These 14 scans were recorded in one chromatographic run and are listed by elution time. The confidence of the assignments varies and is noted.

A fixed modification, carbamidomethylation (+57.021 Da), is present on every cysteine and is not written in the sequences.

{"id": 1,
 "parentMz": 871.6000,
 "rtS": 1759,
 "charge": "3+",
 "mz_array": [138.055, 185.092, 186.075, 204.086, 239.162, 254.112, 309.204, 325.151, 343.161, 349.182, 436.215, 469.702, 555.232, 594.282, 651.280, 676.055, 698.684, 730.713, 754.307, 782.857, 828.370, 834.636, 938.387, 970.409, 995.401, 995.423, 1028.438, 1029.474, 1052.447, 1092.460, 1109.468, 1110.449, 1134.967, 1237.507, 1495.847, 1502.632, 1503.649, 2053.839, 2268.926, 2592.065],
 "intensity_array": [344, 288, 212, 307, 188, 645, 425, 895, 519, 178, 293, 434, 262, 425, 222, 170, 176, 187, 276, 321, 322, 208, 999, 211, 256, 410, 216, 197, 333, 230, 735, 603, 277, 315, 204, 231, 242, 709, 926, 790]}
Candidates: unidentified

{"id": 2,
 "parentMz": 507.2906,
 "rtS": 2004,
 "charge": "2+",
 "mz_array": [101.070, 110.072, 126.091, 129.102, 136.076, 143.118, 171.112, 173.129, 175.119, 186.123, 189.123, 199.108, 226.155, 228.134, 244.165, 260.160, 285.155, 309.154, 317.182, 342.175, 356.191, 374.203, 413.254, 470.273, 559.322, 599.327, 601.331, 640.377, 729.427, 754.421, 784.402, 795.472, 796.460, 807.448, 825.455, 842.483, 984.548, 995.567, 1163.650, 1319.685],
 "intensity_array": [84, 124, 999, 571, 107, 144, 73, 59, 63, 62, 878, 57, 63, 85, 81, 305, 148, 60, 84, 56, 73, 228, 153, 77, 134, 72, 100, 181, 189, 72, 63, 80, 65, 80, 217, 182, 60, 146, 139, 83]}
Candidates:
1) NVAKGAVQGGL (99%)
Protein: Perilipin-4 (Plin4, O88492)
Matched peaks: 189.123 -> y2 +GL, 374.203 -> y4 +QG, 601.331 -> y7 +GAV, 729.427 -> y8 +K, 285.155 -> b3 +NVA, 413.254 -> b4 +K, 470.273 -> b5 +G, 640.377 -> b7 +AV, 825.455 -> b9 +QG, 171.112 -> y2-H2O, 228.134 -> y3-H2O, 356.191 -> y4-H2O, 807.448 -> b9-H2O, 186.123 -> a2, 342.175 -> int VQGG, 101.070 -> imm Q

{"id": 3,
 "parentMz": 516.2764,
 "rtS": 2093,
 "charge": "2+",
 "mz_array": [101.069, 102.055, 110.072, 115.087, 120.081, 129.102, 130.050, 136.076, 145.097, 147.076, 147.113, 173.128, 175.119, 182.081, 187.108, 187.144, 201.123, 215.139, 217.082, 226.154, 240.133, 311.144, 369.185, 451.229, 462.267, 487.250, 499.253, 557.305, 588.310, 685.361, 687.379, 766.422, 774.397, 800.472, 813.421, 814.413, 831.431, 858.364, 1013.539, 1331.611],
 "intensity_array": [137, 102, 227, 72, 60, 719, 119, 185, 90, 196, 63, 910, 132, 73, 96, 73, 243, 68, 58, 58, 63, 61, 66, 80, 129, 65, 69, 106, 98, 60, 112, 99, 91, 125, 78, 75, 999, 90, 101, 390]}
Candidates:
1) SLGSVRTPSQ (95%)
Protein: Keratin, type I cytoskeletal 18 (Krt18, P05784)
Matched peaks: 147.076 -> y1 +Q, 588.310 -> y5, 687.379 -> y6 +V, 831.431 -> y8 +GS, 201.123 -> b2 +SL, 130.050 -> y1-NH3, 217.082 -> y2-NH3, 813.421 -> y8-H2O, 240.133 -> b3-H2O, 173.128 -> a2, 187.108 -> int SV

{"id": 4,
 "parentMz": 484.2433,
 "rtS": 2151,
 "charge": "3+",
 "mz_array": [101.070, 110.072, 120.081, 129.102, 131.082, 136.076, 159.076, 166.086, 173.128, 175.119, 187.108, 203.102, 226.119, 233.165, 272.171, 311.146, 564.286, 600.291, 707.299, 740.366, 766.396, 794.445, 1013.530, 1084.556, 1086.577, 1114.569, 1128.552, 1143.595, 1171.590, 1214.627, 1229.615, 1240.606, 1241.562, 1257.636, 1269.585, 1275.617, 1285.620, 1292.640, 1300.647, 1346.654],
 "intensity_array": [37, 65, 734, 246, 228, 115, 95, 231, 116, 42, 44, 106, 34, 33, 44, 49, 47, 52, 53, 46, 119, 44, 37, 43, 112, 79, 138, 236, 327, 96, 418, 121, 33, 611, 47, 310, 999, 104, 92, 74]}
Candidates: no peptide assigned

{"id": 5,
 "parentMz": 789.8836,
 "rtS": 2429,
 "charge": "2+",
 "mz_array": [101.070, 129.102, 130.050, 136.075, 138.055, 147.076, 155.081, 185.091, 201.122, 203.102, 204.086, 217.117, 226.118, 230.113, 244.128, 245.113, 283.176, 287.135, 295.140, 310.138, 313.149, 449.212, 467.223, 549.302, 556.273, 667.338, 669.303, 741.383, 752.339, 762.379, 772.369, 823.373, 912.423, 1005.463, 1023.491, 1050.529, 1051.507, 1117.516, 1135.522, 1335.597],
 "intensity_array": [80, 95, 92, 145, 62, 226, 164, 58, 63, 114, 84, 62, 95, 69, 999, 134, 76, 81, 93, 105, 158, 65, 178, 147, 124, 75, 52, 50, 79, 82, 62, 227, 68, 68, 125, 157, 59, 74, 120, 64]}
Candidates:
1) TVPPGSQPGMAPSQPGA (90%)
Protein: TFG protein (Tfg, Q9Z1A1)
Matched peaks: 147.076 -> y2 +GA, 244.128 -> y3 +P, 556.273 -> y6 +PSQ, 912.423 -> y10, 201.122 -> b2 +TV, 667.338 -> b7, 1023.491 -> b11, 226.118 -> y3-H2O, 295.140 -> int SQP-H2O, 313.149 -> int SQP, 467.223 -> int PPGSQ, 101.070 -> imm Q

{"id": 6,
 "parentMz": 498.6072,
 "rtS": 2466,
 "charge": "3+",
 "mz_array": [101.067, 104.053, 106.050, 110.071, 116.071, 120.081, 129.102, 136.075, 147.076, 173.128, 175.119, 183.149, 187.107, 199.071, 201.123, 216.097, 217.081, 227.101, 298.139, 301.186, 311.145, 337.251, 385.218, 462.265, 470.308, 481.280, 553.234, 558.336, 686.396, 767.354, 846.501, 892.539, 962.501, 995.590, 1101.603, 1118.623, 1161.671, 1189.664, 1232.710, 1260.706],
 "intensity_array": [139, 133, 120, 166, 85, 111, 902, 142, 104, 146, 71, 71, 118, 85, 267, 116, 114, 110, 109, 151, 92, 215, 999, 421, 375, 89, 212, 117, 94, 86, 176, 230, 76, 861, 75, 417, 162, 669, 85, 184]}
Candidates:
1) KVASRPGPVPEAAQS (90%)
Protein: Myosin-14 (Myh14, Q6URW6)
Matched peaks: 106.050 -> y1 +S, 892.539 -> b9, 1118.623 -> b11 +PE, 1189.664 -> b12 +A, 1260.706 -> b13 +A, 216.097 -> y2-H2O, 217.081 -> y2-NH3, 1101.603 -> b11-NH3, 1161.671 -> a12, 1232.710 -> a13, 298.139 -> int PEA

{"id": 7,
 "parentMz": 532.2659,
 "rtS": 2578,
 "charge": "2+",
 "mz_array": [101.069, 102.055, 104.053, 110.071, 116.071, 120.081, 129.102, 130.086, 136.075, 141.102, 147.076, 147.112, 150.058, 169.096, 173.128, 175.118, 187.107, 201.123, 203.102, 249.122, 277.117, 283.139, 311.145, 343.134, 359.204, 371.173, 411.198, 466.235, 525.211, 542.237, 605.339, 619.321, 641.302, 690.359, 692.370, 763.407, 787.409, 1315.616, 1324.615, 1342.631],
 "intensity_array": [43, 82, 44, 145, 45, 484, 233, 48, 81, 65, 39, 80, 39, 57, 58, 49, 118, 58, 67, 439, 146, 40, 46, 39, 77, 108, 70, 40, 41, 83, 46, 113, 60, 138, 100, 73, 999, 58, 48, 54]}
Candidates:
1) FEPANQMVK (90%)
Matched peaks: 147.112 -> y1 +K, 619.321 -> y5, 690.359 -> y6 +A, 787.409 -> y7 +P, 277.117 -> b2 +FE, 129.102 -> y1-H2O, 130.086 -> y1-NH3, 249.122 -> a2, 141.102 -> int PA-CO, 169.096 -> int PA, 283.139 -> int PAN, 411.198 -> int PANQ, 542.237 -> int PANQM, 641.302 -> int PANQMV, 101.069 -> imm Q, 102.055 -> imm E, 104.053 -> imm M, 120.081 -> imm F

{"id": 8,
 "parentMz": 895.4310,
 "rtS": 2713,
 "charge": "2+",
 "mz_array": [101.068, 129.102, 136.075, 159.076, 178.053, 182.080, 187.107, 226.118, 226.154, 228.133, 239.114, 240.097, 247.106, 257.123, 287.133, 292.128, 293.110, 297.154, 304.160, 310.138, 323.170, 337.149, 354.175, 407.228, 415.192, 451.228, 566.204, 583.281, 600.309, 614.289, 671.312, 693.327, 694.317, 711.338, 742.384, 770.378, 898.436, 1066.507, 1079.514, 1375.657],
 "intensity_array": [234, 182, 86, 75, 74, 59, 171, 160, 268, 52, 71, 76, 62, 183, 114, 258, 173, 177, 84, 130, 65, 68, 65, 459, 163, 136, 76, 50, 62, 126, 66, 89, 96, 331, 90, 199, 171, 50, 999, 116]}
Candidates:
1) SAQQPQAPPQQYGVQY (90%)
Protein: TFG protein (Tfg, Q9Z1A1)
Matched peaks: 182.080 -> y1 +Y, 310.138 -> y2 +Q, 1079.514 -> y9, 1375.657 -> y12 +PQA, 159.076 -> b2 +SA, 287.133 -> b3 +Q, 415.192 -> b4 +Q, 711.338 -> b7 +PQA, 292.128 -> y2-H2O, 293.110 -> y2-NH3, 693.327 -> b7-H2O, 694.317 -> b7-NH3, 297.154 -> int PQA, 323.170 -> int PPQ, 354.175 -> int QQP, 451.228 -> int PPQQ, 614.289 -> int PPQQY, 671.312 -> int PPQQYG, 136.075 -> imm Y

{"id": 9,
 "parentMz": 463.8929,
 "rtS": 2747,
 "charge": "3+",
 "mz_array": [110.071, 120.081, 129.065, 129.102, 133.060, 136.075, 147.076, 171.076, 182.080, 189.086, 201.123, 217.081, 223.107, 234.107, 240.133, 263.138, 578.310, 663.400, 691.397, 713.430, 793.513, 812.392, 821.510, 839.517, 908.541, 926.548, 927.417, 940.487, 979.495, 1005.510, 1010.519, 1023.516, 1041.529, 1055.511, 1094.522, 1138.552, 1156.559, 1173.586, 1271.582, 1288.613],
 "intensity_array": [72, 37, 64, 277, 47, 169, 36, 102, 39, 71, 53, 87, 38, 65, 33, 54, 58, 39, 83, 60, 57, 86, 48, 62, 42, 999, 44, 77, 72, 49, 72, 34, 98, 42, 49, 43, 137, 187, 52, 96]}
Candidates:
1) TDYYRSLEKTN (99%)
Matched peaks: 133.060 -> y1 +N, 234.107 -> y2 +T, 1010.519 -> y8, 1173.586 -> y9 +Y, 1288.613 -> y10 +D, 217.081 -> b2 +TD, 1156.559 -> b9, 1271.582 -> y10-NH3, 1138.552 -> b9-H2O, 189.086 -> a2, 136.075 -> imm Y

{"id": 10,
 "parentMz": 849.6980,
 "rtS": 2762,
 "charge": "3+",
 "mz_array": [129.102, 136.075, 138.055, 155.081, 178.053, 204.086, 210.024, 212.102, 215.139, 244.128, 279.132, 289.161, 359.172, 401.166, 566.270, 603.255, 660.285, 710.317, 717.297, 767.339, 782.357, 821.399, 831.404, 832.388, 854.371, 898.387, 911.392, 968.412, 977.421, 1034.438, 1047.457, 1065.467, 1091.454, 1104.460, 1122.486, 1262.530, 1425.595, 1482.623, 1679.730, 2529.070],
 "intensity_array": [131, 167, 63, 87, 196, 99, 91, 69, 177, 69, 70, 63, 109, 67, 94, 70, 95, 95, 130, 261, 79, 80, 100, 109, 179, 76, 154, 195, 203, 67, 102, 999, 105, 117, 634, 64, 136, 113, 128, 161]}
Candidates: unknown

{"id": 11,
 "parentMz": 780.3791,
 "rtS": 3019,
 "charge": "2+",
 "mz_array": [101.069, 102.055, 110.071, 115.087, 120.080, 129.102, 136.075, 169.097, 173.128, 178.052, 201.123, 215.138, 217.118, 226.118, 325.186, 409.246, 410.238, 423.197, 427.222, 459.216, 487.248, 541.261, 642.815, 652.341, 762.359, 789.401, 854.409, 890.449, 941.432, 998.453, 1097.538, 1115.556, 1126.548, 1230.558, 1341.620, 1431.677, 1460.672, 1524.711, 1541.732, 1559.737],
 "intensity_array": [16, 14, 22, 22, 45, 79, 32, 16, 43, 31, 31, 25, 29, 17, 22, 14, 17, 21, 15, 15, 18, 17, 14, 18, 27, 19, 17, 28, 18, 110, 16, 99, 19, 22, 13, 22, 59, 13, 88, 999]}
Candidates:
1) AGFGTKGSSSSMTSRV (90%)
Protein: Desmin (Des, P31001)
Matched peaks: 854.409 -> y8, 941.432 -> y9 +S, 998.453 -> y10 +G, 1126.548 -> y11 +K, 642.815 -> y13²⁺ +GT, 1431.677 -> y14 +F, 101.069 -> a2, 1559.737 -> p, 120.080 -> imm F

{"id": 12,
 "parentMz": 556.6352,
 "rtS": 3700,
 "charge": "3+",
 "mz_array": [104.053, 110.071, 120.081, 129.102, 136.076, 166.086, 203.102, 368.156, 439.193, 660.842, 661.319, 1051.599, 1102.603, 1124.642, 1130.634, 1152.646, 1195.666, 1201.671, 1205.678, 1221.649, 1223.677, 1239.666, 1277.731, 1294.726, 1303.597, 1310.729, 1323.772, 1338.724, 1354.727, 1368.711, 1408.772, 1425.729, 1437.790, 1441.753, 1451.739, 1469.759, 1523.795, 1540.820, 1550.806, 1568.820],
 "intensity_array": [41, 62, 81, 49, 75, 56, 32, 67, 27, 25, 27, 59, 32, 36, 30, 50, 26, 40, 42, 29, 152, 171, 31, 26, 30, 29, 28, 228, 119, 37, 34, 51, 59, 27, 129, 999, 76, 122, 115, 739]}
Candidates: none found

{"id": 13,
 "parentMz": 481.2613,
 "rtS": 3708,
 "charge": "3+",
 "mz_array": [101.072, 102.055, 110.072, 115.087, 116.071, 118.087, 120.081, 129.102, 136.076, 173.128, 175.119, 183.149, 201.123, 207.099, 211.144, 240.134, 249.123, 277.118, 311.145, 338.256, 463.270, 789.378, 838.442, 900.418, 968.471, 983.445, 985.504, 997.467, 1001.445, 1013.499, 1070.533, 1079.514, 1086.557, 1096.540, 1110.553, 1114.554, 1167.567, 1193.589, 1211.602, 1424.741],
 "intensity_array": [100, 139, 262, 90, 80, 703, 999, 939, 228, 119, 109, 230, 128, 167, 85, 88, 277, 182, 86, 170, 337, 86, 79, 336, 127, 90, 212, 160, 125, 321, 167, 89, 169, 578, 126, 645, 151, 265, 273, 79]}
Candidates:
1) FEKTHEQLTPLV (95%)
Protein: Apolipoprotein A-II (Apoa2, P09813)
Matched peaks: 118.087 -> y1 +V, 277.118 -> b2 +FE, 900.418 -> b7, 1013.499 -> b8 +L, 1114.554 -> b9 +T, 1211.602 -> b10 +P, 1096.540 -> b9-H2O, 1193.589 -> b10-H2O, 249.123 -> a2, 985.504 -> a8, 1086.557 -> a9, 183.149 -> int PL-CO, 211.144 -> int PL, 101.072 -> imm Q, 102.055 -> imm E, 110.072 -> imm H, 120.081 -> imm F

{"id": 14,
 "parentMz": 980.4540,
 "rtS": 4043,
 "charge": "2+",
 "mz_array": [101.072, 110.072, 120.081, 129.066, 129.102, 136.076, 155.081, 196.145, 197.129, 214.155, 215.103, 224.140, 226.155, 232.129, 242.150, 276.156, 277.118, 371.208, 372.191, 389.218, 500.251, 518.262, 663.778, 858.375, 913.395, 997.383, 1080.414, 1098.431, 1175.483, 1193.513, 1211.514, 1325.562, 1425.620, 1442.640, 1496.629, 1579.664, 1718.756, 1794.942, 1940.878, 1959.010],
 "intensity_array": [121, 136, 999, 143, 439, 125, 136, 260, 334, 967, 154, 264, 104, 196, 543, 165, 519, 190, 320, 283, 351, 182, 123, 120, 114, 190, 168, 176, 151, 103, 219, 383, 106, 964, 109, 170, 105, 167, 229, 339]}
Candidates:
1) QIFEPGLGMEHCDTLNV (90%)
Protein: Calponin-1 (Cnn1, Q08091)
Matched peaks: 232.129 -> y2 +NV, 858.375 -> y7, 1175.483 -> y10 +GME, 1442.640 -> y13 +PGL, 1718.756 -> y15 +FE, 242.150 -> b2 +QI, 389.218 -> b3 +F, 518.262 -> b4 +E, 215.103 -> y2-NH3, 1425.620 -> y13-NH3, 224.140 -> b2-H2O, 371.208 -> b3-H2O, 372.191 -> b3-NH3, 500.251 -> b4-H2O, 1496.629 -> b13-H2O, 913.395 -> b16-NH3²⁺, 101.072 -> a1, 214.155 -> a2, 155.081 -> int PG, 277.118 -> int FE, 110.072 -> imm H, 120.081 -> imm F

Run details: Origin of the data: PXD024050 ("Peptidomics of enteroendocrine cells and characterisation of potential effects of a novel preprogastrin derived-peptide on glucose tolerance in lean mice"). The sample is from Mus musculus. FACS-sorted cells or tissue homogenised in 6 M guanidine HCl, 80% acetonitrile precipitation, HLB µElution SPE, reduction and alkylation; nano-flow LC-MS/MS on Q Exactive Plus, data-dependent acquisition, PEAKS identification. Data were acquired on peptides that had not been treated with a protease.